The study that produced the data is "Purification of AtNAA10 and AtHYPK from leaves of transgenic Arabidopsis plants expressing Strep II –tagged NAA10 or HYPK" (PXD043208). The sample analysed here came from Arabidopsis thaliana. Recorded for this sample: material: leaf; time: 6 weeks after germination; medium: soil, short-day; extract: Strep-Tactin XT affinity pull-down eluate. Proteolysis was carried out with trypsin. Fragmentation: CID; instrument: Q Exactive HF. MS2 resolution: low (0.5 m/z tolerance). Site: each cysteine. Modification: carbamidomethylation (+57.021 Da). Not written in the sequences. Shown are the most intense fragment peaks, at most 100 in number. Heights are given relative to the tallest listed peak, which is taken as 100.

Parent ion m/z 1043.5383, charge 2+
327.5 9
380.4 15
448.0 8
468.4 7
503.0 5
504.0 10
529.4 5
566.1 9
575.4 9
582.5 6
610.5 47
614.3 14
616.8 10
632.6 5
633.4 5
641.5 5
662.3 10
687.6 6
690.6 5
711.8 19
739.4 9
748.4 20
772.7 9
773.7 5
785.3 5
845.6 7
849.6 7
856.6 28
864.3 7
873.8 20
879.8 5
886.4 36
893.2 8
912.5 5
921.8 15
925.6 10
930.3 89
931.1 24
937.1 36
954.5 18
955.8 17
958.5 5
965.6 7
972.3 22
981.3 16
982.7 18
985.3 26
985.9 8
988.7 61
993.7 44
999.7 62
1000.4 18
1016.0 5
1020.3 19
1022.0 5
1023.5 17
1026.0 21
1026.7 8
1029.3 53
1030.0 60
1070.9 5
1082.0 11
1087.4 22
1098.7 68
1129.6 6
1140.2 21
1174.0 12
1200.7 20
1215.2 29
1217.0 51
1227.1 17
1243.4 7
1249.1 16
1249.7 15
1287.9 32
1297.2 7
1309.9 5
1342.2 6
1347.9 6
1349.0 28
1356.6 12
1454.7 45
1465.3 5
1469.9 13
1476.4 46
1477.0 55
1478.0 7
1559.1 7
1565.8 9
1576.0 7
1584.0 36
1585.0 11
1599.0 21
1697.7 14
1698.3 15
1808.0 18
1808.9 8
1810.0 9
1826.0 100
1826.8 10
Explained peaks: 1826.0 is b16 | 930.3 is y16²⁺ | 1098.7 is b10 | 999.7 is b9 | 988.7 is y8 | 1477.0 is y12 | 610.5 is b6 | 1454.7 is b13 | 886.4 is b8 | 1584.0 is b14 | 856.6 is y7-H2O | 1087.4 is y9 | 1200.7 is y10 | 1808.0 is b16-H2O | 614.3 is y5-H2O | 1585.0 is b14+i | 1565.8 is b14-H2O | 739.4 is b7 | 1808.9 is b16-H2O+i | 1478.0 is y12+i | 1576.0 is y13 | 1347.9 is y11 | 582.5 is a6 | 632.6 is y5
Proposed peptide: INPADVEFIVNELEIEKN (very strong, 99%)
Modifications: none; Molecular formula: C93H148N22O32; Calculated mass: 2085.0630 Da; Explained intensity: 41%; Precursor neutral mass: 2085.062 Da; Cleavage: one end was not made by the enzyme